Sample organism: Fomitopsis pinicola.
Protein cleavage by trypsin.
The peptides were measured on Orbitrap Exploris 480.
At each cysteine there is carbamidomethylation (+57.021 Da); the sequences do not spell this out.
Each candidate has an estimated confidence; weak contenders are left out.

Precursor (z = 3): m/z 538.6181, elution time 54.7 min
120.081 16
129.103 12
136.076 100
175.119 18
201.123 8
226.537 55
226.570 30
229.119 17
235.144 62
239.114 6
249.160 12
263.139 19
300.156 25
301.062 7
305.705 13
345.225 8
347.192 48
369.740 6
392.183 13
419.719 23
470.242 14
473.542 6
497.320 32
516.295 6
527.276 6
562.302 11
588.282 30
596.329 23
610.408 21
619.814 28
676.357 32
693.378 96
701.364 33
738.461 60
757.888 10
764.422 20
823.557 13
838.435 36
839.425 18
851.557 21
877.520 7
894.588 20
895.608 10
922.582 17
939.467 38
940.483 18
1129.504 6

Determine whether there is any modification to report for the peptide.
Nope.

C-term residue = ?
R, that is, arginine.

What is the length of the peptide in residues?
Number of residues: 14.

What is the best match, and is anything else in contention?
VYLDALTHLNNGQR
Chance of being right: 0.99

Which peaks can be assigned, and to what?
ion	m/z
imm Y	136.076
y1	175.119
internal LD-CO	201.123
internal LD	229.119
a2	235.144
internal TH	239.114
b2	263.139
internal LDA	300.156
internal YLD	392.183
y7 2+	419.719
y8 2+	470.242
y10 2+	562.302
y5	588.282
y11 2+	619.814
y12 2+	676.357
y6	701.364
y13 2+	757.888
y7	838.435
y8	939.467
Probable co-eluting peptide: RLNLLQLAPGGHLGR (3+), giving y3 345.225, b4 497.320, y6 596.329, y7 693.378, b6 738.461, y8 764.422, b8 922.582